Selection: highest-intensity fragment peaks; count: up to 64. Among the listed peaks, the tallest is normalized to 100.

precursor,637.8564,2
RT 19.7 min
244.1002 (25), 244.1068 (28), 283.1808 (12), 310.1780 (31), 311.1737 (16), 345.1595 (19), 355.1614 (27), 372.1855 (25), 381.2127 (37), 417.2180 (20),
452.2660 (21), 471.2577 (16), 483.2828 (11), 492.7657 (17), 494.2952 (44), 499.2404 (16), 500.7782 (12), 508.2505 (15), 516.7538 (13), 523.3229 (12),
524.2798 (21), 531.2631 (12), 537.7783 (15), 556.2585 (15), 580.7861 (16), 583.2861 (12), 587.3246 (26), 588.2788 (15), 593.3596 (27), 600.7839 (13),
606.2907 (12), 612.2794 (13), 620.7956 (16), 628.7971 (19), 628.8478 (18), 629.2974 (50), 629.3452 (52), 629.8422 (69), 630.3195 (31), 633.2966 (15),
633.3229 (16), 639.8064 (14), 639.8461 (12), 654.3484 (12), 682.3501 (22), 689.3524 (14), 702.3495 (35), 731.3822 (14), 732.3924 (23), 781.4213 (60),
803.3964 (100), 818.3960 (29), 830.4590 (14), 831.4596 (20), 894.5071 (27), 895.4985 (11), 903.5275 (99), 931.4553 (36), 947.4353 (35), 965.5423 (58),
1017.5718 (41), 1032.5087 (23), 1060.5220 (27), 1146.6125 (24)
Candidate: KENPNVVLAYK, 99%
PTMs: none | Error: -3.8 ppm | Intensity explained: 45% | Backbone bonds with an ion: 8 of 10 | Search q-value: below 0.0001 | Observed mass: 1273.698 Da | Residues the ladder does not order: P4-N5, Y10-K11
Peaks accounted for: y2 310.1780, y3 381.2127, y4 494.2952, y5 593.3596, y8 903.5275, y8(2+) 452.2660, y9 1017.5718, y10 1146.6125, b3 372.1855, b5 583.2861, b6 682.3501, b7 781.4213, b8 894.5071, b9 965.5423, b9(2+) 483.2828, y9-NH3(2+) 500.7782, b3-NH3 355.1614, prec-H2O(2+) 628.8478, prec-NH3(2+) 629.3452, internal PNV 311.1737, internal PNVVL 523.3229, prec-NH3(2+) 13C 629.8422
Likely co-fragmented peptide: SQLEENLEASR (2+, m/z 638.31): y6 689.3524, y7 818.3960, y8 947.4353, y9 1060.5220

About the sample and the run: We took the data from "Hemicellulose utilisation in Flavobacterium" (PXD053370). This one is from Flavobacterium sp. F52. The proteins underwent trypsin digestion. Spectrometer: Orbitrap Fusion.